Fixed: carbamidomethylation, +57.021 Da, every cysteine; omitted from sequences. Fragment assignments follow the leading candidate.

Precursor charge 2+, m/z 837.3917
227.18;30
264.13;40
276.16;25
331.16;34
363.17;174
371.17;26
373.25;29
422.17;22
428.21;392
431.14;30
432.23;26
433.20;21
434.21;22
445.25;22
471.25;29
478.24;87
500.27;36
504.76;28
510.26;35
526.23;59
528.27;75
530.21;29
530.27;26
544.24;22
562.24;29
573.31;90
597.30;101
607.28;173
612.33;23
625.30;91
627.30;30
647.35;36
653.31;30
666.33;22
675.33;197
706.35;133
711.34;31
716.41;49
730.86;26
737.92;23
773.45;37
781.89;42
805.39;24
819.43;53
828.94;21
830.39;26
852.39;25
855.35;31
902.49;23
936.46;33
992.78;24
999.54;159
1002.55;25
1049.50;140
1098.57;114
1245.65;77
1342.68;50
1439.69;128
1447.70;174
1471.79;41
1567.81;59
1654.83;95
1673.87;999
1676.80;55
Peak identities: 478.24 y4 | 607.28 y5 | 706.35 y6 | 819.43 y7 | 1049.50 y9 | 1439.69 y12 | 363.17 b3 | 526.23 b4 | 625.30 b5 | 855.35 b7 | 711.34 y12-H2O++ | 597.30 a5 | 805.39 parent-CH4SO++
Proposed peptide: SFQYVDDLVEGM(ox)VR
Reliability: secure
Elemental formula: C73H112N18O25S | Theoretical neutral mass: 1672.7767 Da | Backbone bonds with an ion: 8 of 13 | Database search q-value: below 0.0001 | Protein: UDP-glucuronate decarboxylase (Amuc_1726, B2UMI8) | Location: 212-225 | Species: Akkermansia muciniphila
Probably co-isolated: LLEGDFPEGTEIVVR, charge 2, m/z 837.44; its peaks: 528.27 b5 | 675.33 b6 | 773.45 y7 | 902.49 y8 | 1447.70 y13

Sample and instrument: Species sampled: Akkermansia muciniphila ATCC BAA-835. The protein sample was treated with trypsin for digestion. For these measurements the instrument was timsTOF Pro.